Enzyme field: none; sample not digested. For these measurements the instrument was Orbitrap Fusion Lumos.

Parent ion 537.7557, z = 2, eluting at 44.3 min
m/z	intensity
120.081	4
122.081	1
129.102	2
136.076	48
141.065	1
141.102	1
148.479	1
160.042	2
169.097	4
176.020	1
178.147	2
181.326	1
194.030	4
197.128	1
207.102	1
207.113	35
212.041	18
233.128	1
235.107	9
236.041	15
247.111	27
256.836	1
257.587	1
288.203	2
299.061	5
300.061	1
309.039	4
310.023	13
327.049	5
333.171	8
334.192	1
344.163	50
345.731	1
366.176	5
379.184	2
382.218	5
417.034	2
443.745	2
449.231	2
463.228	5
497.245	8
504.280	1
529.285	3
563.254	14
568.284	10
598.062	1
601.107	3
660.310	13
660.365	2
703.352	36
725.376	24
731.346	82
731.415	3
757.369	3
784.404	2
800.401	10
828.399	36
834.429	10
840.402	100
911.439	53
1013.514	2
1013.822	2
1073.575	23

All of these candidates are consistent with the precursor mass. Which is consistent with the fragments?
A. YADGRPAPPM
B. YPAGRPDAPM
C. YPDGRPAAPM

Select A (YADGRPAPPM). Matched b and y ions per candidate: 12 for A, 6 for B and 6 for C.

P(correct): 99%
Fragment assignments: imm(Y) (136.08), PA-CO internal (141.10), PA internal (169.10), a(2) (207.11), b(2) (235.11), y(2) (247.11), y(3) (344.16), b(7)^2 (366.18), GRPA internal (382.22), b(9)^2 (463.23), b(5) (563.25), b(6) (660.31), a(7) (703.35), y(7) (725.38), b(7) (731.35), a(8) (800.40), b(8) (828.40), y(8) (840.40), y(9) (911.44)